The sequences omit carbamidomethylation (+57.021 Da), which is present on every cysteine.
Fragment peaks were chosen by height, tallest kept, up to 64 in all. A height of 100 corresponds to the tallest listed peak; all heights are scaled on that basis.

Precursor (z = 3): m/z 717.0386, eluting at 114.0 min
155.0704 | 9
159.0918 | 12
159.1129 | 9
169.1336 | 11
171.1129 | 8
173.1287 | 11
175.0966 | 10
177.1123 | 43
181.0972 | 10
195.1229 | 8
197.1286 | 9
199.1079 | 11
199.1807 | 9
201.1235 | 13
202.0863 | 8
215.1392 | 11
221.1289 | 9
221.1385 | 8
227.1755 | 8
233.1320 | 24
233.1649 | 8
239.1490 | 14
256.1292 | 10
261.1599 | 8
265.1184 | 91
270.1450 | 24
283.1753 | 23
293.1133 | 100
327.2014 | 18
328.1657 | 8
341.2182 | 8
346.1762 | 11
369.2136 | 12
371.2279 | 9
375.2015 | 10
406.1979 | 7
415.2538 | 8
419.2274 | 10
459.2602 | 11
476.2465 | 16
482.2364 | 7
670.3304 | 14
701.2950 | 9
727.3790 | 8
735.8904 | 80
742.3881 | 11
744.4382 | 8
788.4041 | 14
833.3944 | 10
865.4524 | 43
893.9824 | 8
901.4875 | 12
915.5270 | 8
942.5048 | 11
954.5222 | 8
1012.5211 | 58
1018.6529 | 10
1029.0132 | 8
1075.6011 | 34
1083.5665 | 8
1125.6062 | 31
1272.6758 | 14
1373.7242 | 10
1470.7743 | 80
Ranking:
* YEISSVPTFLFFKN(+0.98)SQKI 0.50
* YEISSVPTFLFFKNSQ(+0.98)KI 0.40
Protein match: Glutaredoxin-3 (GLRX3, O76003)
Fragment matches, taking the likeliest candidate:
  1470.7743 y12
  735.8904 y12++
  1012.5211 y8
  1125.6062 y9
  1272.6758 y10
  1373.7242 y11
  727.3790 y12-NH3++

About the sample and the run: Taxon: Homo sapiens. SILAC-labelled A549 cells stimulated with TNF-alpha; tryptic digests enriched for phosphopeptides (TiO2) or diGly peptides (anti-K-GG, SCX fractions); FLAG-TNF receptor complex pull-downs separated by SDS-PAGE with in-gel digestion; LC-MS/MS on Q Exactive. These are HCD spectra.